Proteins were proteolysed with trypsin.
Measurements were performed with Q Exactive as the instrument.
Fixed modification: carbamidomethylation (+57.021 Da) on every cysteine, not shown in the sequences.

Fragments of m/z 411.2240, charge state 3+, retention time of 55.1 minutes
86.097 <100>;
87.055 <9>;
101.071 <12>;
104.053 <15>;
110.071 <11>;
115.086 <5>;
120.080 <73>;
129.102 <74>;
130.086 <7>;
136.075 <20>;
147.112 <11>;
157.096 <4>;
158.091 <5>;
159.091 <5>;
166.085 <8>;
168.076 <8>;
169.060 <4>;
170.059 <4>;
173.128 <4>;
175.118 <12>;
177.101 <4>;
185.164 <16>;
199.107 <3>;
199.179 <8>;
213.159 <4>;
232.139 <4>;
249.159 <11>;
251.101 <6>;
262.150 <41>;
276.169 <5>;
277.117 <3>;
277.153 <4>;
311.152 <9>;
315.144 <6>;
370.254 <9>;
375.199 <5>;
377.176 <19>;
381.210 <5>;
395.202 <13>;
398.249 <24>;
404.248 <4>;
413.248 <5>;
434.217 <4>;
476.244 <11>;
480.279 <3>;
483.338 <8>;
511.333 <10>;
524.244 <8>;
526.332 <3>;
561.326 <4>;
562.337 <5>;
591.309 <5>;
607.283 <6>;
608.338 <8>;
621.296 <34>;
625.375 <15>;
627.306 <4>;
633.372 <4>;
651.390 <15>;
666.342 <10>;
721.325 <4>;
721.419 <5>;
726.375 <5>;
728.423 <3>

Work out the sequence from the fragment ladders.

A neutral mass of 1230.650 Da follows from the precursor at m/z 411.2240 with charge 3+.

The y series goes from the C-terminus, and its starting value is water plus a proton (19.018):
y1 175.118: +156.100 = R
y2 262.150: +87.032 = S
y3 377.176: +115.026 = D
y4 476.244: +99.068 = V
y5 607.283: +131.039 = M
y6 721.325: +114.042 = N
Subtracting the last y ion from MH+: 510.33 = residues not identified by this step

The b series goes from the N-terminus, and its starting value is a proton (1.007):
b 398.249: +397.242 = residues not identified by this step
b 511.333: +113.084 = L/I
b 625.375: +114.042 = N

Result: [397.242 Da]LNMVDSR, incomplete where a mass is shown. L = Leu or Ile.

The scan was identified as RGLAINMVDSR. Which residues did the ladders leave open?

397.242 Da is RGLA, whose residues add up to 397.244.
The peptide's calculated mass is 1230.650 Da.

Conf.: 0.99
Fragment matches: {"86.097": "Imm-L/I", "87.055": "Imm-N", "104.053": "Imm-M", "158.091": "y1-NH3", "175.118": "y1", "262.150": "y2", "370.254": "a4", "377.176": "y3", "398.249": "b4", "476.244": "y4", "483.338": "a5", "511.333": "b5", "607.283": "y5", "625.375": "b6", "721.325": "y6"}
Probably mixed in: VLQVSFK (2+, m/z 410.75): y1 147.112, b2 213.159, y3 381.210, y4 480.279, y5 608.338, y6 721.419